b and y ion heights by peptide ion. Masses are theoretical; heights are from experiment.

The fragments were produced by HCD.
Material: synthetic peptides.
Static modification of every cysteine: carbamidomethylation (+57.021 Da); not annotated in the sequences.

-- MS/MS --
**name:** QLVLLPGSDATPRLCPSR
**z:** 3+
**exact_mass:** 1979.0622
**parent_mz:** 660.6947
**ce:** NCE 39
Ion m/z	norm. int.	assignment
175.119	0.28	y1
242.150	0.20	b2
341.218	0.14	b3
359.204	0.03	y3
443.240	0.05	y7²⁺
454.302	0.03	b4
519.234	0.04	y4
529.282	0.33	y9²⁺
632.318	0.05	y5
658.822	0.11	y12²⁺
707.349	1.00	y13²⁺
763.891	0.17	y14²⁺
811.440	0.03	b15²⁺
820.433	0.19	y15²⁺
869.967	0.17	y16²⁺
885.472	0.02	y7
903.483	0.02	b17²⁺
986.520	0.02	y8
1057.557	0.02	y9
1413.690	0.03	y13

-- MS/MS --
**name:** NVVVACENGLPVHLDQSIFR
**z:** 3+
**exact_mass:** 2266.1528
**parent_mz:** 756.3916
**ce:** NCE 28
Ion m/z	norm. int.	assignment
175.119	0.26	y1
214.119	1.00	b2
313.187	0.80	b3
322.187	0.09	y2
412.255	0.13	b4
508.270	0.12	y8²⁺
522.303	0.08	y4
606.330	0.31	y10²⁺
748.404	0.28	y13²⁺
765.389	0.14	y6
772.366	0.08	b7
812.926	0.06	y14²⁺
873.436	0.10	b16²⁺
878.473	0.19	y7
892.941	0.41	y15²⁺
928.460	0.78	y16²⁺
943.430	0.09	b9
973.494	0.08	b18²⁺
977.994	0.61	y17²⁺
1015.532	0.26	y8
1027.528	0.52	y18²⁺
1211.653	0.81	y10

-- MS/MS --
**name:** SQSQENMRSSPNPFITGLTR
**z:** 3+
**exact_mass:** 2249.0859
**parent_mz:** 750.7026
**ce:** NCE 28
Ion m/z	norm. int.	assignment
175.119	0.05	y1
216.098	0.49	b2
303.130	0.07	b3
446.272	0.13	y4
452.766	0.32	y8²⁺
547.320	0.35	y5
558.314	0.12	y10²⁺
560.231	0.02	b5
568.243	0.02	b10²⁺
601.830	0.01	y11²⁺
660.404	0.34	y6
673.791	0.07	b12²⁺
674.274	0.10	b6
723.397	0.09	y13²⁺
788.917	0.07	y14²⁺
795.852	0.02	b14²⁺
807.472	0.15	y7
845.938	0.20	y15²⁺
902.918	0.02	b16²⁺
904.525	0.54	y8
910.460	0.26	y16²⁺
961.416	0.02	b8
974.489	0.22	y17²⁺
1018.005	1.00	y18²⁺
1115.621	0.09	y10
1135.480	0.15	b10
1346.575	0.10	b12

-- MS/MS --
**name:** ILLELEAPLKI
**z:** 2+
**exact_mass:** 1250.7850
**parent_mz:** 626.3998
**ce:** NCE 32
Ion m/z	norm. int.	assignment
227.175	0.93	b2
260.197	0.28	y2
340.259	0.10	b3
373.281	0.03	y3
469.302	0.10	b4
470.334	0.66	y4
513.316	0.02	y9²⁺
541.371	0.34	y5
582.386	0.03	b5
670.413	0.21	y6
782.466	0.04	b7
783.497	0.47	y7
912.540	0.55	y8
1025.624	1.00	y9
1138.708	0.23	y10

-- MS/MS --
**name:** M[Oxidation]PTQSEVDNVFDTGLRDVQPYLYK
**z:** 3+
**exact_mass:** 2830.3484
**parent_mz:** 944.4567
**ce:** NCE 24
Ion m/z	norm. int.	assignment
147.113	0.13	y1
245.095	0.41	b2
310.176	0.25	y2
346.143	0.15	b3
423.260	0.07	y3
474.202	0.18	b4
561.234	0.07	b5
676.372	0.05	y11²⁺
683.376	0.17	y5
690.276	0.06	b6
726.896	0.35	y12²⁺
784.409	0.10	y13²⁺
789.345	0.07	b7
857.944	0.32	y14²⁺
903.920	0.04	b16²⁺
904.372	0.07	b8
907.478	0.12	y15²⁺
961.433	0.05	b17²⁺
964.499	0.36	y16²⁺
1010.968	0.05	b18²⁺
1022.013	0.61	y17²⁺
1071.547	0.48	y18²⁺
1074.997	0.21	b19²⁺
1117.483	0.05	b10
1136.068	0.33	y19²⁺
1179.584	1.00	y20²⁺
1205.055	0.08	b21²⁺
1243.614	0.31	y21²⁺
1261.597	0.04	b22²⁺
1294.137	0.32	y22²⁺
1342.664	0.08	y23²⁺
1379.578	0.05	b12
1452.785	0.04	y12

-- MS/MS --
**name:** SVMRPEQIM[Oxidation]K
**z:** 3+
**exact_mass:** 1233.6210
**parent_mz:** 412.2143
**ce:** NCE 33
Ion m/z	norm. int.	assignment
147.113	0.76	y1
187.108	0.48	b2
294.148	0.58	y2
407.232	0.10	y3
459.247	0.12	y7²⁺
524.768	1.00	y8²⁺
535.291	0.04	y4
574.302	0.12	y9²⁺
761.386	0.22	y6
828.403	0.06	b7

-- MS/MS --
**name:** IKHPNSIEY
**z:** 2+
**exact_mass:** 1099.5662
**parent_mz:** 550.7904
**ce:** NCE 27
Ion m/z	norm. int.	assignment
182.081	1.00	y1
242.186	0.24	b2
311.124	0.21	y2
339.190	0.05	b6²⁺
379.245	0.24	b3
395.732	0.27	b7²⁺
424.208	0.02	y3
460.253	0.93	b8²⁺
476.298	0.01	b4
494.248	0.05	y8²⁺
590.341	0.06	b5
625.283	0.02	y5
677.373	0.20	b6
722.336	0.31	y6
790.457	0.73	b7
859.394	0.32	y7
919.500	0.93	b8
987.489	0.10	y8